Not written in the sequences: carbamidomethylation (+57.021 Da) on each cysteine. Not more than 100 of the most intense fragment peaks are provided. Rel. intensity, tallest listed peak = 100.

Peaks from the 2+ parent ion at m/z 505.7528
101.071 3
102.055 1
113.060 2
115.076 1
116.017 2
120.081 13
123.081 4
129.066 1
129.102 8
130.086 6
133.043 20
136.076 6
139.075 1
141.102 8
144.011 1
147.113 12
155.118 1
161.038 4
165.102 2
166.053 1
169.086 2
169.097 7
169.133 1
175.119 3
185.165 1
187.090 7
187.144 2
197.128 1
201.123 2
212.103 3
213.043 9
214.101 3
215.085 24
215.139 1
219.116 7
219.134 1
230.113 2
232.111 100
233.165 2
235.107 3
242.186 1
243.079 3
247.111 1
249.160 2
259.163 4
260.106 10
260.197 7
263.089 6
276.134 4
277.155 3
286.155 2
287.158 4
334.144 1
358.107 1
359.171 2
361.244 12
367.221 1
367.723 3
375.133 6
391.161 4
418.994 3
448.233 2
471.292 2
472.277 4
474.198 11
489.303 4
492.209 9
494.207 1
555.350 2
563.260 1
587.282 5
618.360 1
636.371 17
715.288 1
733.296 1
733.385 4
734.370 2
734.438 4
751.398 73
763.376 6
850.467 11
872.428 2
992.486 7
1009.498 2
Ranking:
  CVDFQTLK	99%
Molecular formula: C44H71N11O14S | Mass error: +0.8 ppm | Intensity explained: 65% | Bonds covered: 7 of 7 | Source protein: DNA replication licensing factor MCM5 (MCM5, P33992) | Protein positions: 221-228 | Measured neutral mass: 1009.491 Da
Explained peaks:
Q immonium	101.071
F immonium	120.081
y1-H2O	129.102
y1-NH3	130.086
a1	133.043
y1	147.113
int. TL-CO	187.144
int. TL-H2O	197.128
int. QT-H2O	212.103
int. TL	215.139
int. QT	230.113
a2	232.111
y2-H2O	242.186
b2	260.106
y2	260.197
int. FQ	276.134
y3	361.244
b3	375.133
int. DFQ	391.161
y4-H2O	471.292
y4-NH3	472.277
y4	489.303
int. DFQT	492.209
y5-H2O	618.360
y5	636.371
b6-H2O	733.296
y6-H2O	733.385
y6-NH3	734.370
y6	751.398
y7	850.467

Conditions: Sample: Homo sapiens. Cleavage enzyme: trypsin. Instrument of acquisition: Q Exactive HF. The software merged each recognised isotope cluster into one peak at charge 1.